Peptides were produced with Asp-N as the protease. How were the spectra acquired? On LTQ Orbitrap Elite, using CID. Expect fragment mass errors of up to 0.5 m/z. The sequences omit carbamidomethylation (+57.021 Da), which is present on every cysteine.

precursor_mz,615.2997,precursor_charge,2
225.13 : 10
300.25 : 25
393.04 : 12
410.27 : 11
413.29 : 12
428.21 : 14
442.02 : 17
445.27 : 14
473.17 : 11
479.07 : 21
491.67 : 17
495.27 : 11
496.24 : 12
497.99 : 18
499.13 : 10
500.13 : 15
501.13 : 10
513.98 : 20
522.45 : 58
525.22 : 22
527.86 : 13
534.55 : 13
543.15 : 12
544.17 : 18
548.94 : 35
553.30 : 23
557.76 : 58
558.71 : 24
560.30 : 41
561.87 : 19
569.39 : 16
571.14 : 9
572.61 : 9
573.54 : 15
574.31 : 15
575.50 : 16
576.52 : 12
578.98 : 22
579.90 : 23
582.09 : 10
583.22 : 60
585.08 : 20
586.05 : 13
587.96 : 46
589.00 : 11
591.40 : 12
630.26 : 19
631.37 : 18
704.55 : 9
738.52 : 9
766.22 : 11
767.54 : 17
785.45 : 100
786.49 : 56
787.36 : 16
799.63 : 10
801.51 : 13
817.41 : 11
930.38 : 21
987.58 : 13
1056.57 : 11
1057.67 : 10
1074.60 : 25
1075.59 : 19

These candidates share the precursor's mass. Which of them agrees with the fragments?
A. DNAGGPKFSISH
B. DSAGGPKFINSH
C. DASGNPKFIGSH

Answer: C
Matched b and y ions: 5 for A, 5 for B and 13 for C.

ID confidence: very strong
Peak identities: 225.13 (y2-H2O); 300.25 (y3); 413.29 (y4); 428.21 (b5-NH3); 445.27 (b5); 522.45 (y10++); 525.22 (b6-NH3); 548.94 (y11-H2O++); 557.76 (y11++); 560.30 (y5); 785.45 (y7); 786.49 (y7 isotope); 817.41 (b8); 930.38 (b9); 987.58 (b10); 1056.57 (b11-H2O); 1074.60 (b11); 1075.59 (b11 isotope)